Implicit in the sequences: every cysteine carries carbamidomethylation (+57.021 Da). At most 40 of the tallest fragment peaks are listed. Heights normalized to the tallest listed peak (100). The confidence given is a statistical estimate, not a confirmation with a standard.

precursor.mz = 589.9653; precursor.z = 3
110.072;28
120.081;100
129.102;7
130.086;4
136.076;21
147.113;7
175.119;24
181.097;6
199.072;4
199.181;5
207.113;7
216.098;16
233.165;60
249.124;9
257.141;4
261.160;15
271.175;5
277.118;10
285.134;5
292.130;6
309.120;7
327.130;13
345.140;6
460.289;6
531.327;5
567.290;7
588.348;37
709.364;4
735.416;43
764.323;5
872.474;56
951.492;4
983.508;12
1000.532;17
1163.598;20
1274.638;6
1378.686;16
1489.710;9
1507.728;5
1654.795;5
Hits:
1. LFESQYQHFGATALR (99%)
Mods: none | Molecular formula: C81H118N22O23 | Precursor mass error: +0.0 ppm | Share of listed intensity explained: 89% | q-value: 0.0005 | Neutral mass: 1766.874 Da | Order not fixed by the main ion series: S4-Q5, T12-L14
Peak identities: 110.072 = imm. H | 120.081 = imm. F | 136.076 = imm. Y | 175.119 = y1 | 216.098 = internal SQ | 233.165 = a2 | 249.124 = internal FE-28 | 257.141 = internal HF-28 | 261.160 = b2 | 271.175 = y2-17 | 277.118 = internal FE | 285.134 = internal HF | 292.130 = internal QY | 327.130 = internal ESQ-18 | 345.140 = internal ESQ | 460.289 = y4 | 531.327 = y5 | 588.348 = y6 | 735.416 = y7 | 872.474 = y8 | 983.508 = y9-17 | 1000.532 = y9 | 1163.598 = y10 | 1274.638 = y11-17 | 1378.686 = y12 | 1489.710 = y13-18 | 1507.728 = y13 | 1654.795 = y14

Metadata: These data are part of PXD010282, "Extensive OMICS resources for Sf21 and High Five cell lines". The study's record names Spodoptera frugiperda and Trichoplusia ni. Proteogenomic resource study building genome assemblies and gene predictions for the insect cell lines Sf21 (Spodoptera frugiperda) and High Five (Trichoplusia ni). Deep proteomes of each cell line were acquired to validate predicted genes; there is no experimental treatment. The protease used was trypsin. Charge deconvolution was applied to those fragments whose charge was readable.